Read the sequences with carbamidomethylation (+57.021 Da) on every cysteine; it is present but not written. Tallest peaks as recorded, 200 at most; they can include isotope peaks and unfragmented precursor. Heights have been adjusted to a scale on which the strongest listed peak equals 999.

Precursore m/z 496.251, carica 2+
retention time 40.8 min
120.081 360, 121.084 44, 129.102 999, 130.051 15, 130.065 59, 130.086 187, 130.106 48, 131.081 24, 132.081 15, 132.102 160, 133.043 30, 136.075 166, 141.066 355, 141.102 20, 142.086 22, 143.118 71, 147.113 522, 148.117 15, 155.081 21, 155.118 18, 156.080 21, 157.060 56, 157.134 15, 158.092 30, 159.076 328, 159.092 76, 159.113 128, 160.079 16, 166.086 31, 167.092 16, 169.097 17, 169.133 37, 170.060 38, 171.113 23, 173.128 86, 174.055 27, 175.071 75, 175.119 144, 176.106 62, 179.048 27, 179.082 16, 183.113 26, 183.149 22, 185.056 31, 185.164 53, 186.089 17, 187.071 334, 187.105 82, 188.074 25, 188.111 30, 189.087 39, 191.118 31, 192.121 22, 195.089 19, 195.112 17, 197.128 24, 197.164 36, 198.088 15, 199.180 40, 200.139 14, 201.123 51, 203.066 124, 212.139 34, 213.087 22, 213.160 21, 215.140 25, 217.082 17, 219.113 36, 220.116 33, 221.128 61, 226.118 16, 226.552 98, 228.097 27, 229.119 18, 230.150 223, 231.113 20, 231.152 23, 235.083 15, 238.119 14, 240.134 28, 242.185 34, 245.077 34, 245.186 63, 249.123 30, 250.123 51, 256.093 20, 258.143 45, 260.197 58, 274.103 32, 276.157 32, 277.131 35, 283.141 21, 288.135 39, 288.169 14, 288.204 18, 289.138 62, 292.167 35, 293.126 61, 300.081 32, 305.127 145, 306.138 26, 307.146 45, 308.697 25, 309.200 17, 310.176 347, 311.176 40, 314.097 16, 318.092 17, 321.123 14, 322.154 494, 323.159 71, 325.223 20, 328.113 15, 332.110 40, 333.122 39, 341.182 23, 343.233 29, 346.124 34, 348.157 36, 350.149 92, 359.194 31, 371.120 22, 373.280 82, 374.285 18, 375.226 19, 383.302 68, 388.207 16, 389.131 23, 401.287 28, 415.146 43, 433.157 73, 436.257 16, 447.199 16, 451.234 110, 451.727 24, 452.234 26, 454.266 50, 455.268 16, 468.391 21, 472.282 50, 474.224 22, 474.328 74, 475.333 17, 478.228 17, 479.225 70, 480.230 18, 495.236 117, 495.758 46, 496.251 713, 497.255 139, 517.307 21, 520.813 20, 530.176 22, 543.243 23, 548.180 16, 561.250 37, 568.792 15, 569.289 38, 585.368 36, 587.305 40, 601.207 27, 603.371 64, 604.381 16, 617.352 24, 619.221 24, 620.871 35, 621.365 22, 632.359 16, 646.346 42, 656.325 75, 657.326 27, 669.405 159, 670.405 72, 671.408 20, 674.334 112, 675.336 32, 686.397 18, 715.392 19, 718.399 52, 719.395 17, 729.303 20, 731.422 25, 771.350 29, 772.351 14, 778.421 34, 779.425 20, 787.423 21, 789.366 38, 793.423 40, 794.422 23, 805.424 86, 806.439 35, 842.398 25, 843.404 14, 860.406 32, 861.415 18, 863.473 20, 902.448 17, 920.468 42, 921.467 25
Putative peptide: ADSDETKLL
Chance of being right: 0.98
Modified residues: none | Calculated monoisotopic mass: 990.4870 Da | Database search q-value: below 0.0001 | From protein: Phosphotransacetylase (Ferpe_0345, H9UAE3) | Position in protein: 278-286 | Protein's organism: Fervidobacterium pennivorans | Termini: one end was not made by the enzyme
Matched peaks:
  132.10 y1
  159.08 a2
  160.08 a2 isotope
  187.07 b2
  188.07 b2 isotope
  245.19 y2
  256.09 b3-18
  274.10 b3
  371.12 b4-18
  373.28 y3
  374.29 y3 isotope
  389.13 b4
  451.73 y8-18^2+
  474.33 y4
  475.33 y4 isotope
  496.25 prec^2+
  585.37 y5-18
  601.21 b6-18
  603.37 y5
  619.22 b6
  718.40 y6
  729.30 b7-18
  787.42 y7-18
  805.42 y7
  842.40 b8-18
  843.40 b8-18 isotope
  860.41 b8
  861.42 b8 isotope
  902.45 y8-18
  920.47 y8
  921.47 y8 isotope

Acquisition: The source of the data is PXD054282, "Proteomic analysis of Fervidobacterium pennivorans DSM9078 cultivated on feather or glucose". The sample derives from Fervidobacterium pennivorans DSM 9078. Recorded for this sample: strain: DSM 9078; genome: CP003260. Protein digestion was performed with trypsin. The peptides were measured on Orbitrap Exploris 480.